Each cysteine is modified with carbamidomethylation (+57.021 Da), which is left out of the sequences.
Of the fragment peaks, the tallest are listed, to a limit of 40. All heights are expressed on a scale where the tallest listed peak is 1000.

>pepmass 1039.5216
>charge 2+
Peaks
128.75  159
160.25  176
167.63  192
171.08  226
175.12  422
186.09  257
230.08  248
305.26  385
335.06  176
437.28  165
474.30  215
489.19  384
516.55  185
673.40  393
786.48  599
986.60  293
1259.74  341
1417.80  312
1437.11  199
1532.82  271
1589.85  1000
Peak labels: [(175.12, "y1"), (474.30, "y4"), (673.40, "y6"), (786.48, "y7"), (986.60, "y9"), (1259.74, "y12"), (1417.80, "y14"), (1532.82, "y15"), (1589.85, "y16"), (489.19, "b5"), (171.08, "b2-H2O"), (186.09, "int NA"), (230.08, "int DN")]
First choice: TSDNAGDGTTTATVLAQSIVR
P(correct): 90%
Other candidates: none in contention
PTMs: none | Precursor mass error: -0.0 ppm | Share of listed intensity explained: 75% | Backbone bonds with an ion: 9 of 20 | Source protein: Chaperonin GroEL (groEL, Q0KDR7) | Stretches of unproven order: T1-A5, G8-T9, T10-A12, T13-V14, A16-Q17, S18-V20

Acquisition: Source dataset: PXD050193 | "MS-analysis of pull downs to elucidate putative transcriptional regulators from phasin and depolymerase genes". Source organism: Cupriavidus necator H16. Sample details: strain: Re2058/pCB113 (derived from H16); material: promoter pull-down eluate from crude protein extract; medium: mineral salts medium with canola oil and urea; treatment: promoter DNA pull-down. The protein sample was treated with trypsin for digestion. Analysis was carried out on Q Exactive HF. Fragment peaks have been charge-reduced to 1+ wherever their charge could be determined.